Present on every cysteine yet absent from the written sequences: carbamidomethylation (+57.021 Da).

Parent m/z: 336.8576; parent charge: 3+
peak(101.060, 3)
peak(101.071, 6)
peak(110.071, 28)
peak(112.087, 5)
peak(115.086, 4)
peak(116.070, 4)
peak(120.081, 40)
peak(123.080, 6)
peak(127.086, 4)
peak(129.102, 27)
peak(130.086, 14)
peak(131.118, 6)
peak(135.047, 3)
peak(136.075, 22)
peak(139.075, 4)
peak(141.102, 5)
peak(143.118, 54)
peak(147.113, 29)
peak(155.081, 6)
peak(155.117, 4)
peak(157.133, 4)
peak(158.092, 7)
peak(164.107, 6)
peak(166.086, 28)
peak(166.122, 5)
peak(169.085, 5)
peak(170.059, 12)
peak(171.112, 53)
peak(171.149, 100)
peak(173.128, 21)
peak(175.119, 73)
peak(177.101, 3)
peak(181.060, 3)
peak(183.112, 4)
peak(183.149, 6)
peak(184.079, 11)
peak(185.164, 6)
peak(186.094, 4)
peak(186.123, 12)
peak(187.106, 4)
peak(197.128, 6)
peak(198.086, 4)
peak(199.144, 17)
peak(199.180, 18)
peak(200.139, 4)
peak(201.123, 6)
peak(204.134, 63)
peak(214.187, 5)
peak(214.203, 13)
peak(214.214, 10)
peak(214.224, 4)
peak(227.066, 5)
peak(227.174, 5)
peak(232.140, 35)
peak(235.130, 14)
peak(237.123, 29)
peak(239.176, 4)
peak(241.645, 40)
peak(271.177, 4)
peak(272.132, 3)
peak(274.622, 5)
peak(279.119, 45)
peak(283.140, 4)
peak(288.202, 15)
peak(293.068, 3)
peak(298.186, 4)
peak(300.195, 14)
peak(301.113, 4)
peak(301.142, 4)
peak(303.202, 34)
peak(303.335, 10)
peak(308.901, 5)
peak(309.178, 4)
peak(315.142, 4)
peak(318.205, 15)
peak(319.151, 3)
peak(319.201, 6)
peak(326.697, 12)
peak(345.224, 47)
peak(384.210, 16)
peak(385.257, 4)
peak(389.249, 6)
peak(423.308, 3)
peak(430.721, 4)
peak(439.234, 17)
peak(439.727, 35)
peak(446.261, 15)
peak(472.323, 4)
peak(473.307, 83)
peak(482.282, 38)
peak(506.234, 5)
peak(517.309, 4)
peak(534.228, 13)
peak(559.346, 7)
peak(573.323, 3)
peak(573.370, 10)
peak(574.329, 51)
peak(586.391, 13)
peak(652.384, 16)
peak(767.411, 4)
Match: IQDGLHIGR
Chance of being right: 0.99
Modified residues: none
Elemental formula: C43H73N15O13
Calculated mass: 1007.5512 Da
Precursor mass error: -0.3 ppm
Bond coverage: 7 of 8
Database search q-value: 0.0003
Measured neutral mass: 1007.551 Da
Marked peaks:
* 101.07 = Imm-Q
* 110.07 = Imm-H
* 112.09 = Imm-R-NH3
* 158.09 = y1-NH3
* 175.12 = y1
* 232.14 = y2
* 241.65 = y4²⁺
* 298.19 = y5²⁺
* 301.11 = internal-QDG
* 326.70 = y6²⁺
* 345.22 = y3
* 384.21 = y7²⁺
* 439.23 = y8-H2O²⁺
* 439.73 = y8-NH3²⁺
* 482.28 = y4
* 652.38 = y6
* 767.41 = y7

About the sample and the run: The peptides come from proteins digested with trypsin. Mass spectrometer used: Q Exactive HF.